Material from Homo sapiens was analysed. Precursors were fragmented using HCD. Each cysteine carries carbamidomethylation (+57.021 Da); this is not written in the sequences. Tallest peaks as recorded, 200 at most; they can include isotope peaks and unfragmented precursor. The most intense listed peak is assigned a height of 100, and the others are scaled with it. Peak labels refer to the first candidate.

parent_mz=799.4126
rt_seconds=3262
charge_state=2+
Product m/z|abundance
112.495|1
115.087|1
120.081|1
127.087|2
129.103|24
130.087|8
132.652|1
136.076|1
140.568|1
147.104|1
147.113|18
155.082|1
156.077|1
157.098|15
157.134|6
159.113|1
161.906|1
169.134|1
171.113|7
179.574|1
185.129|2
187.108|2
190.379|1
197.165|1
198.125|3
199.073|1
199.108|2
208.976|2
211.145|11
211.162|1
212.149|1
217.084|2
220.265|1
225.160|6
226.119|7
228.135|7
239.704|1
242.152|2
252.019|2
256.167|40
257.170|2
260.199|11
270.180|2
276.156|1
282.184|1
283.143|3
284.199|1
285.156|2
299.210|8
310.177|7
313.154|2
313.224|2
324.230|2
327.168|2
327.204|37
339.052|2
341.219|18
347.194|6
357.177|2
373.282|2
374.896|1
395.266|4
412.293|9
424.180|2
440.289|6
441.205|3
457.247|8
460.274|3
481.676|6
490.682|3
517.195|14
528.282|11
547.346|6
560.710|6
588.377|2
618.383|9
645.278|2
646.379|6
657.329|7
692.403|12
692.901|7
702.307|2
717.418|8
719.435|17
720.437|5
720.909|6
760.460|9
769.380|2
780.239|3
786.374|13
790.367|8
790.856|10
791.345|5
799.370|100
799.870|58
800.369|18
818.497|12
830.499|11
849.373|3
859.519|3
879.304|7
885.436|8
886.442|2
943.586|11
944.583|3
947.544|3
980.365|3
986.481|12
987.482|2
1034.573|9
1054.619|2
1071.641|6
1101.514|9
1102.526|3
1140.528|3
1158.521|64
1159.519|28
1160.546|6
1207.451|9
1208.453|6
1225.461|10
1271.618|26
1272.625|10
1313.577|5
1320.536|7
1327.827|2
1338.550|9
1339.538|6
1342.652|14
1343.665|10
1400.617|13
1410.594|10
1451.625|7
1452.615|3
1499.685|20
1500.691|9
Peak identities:
  147.113 y1 +K
  310.177 y2 +Y
  457.247 y3 +F
  528.282 y4 +A
  657.329 y5 +E
  786.374 y6 +E
  885.436 y7 +V
  986.481 y8 +T
  1101.514 y9 +D
  1158.521 y10 +G
  1271.618 y11 +L
  1342.652 y12 +A
  157.098 b2 +GV
  256.167 b3 +V
  327.204 b4 +A
  440.289 b5 +L
  130.087 y1-NH3
  1140.528 y10-H2O
  129.103 a2
  299.210 a4
  412.293 a5
  157.134 int(AL-CO)
  171.113 int(VA)
  185.129 int(AL)
  199.073 int(DT-H2O)
  217.084 int(DT)
  242.152 int(ALG)
  270.180 int(VVA)
  284.199 int(VAL)
  341.219 int(VALG)
  357.177 int(ALGD)
  120.081 immonium F
  136.076 immonium Y
  257.170 b3 iso1
  886.442 y7 iso1
  987.482 y8 iso1
  1102.526 y9 iso1
  1159.519 y10 iso1
  1272.625 y11 iso1
  1343.665 y12 iso1
Suggested sequence: GVVALGDTVEEAFYK
Chance of being right: 99%
Formula: C73H112N16O24
Backbone bonds with an ion: 13 of 14
Protein match: Beta-adducin (ADD2, P35612)
Taxon: Homo sapiens
Measured neutral mass: 1596.811 Da
Residues the ladder does not order: G1-V2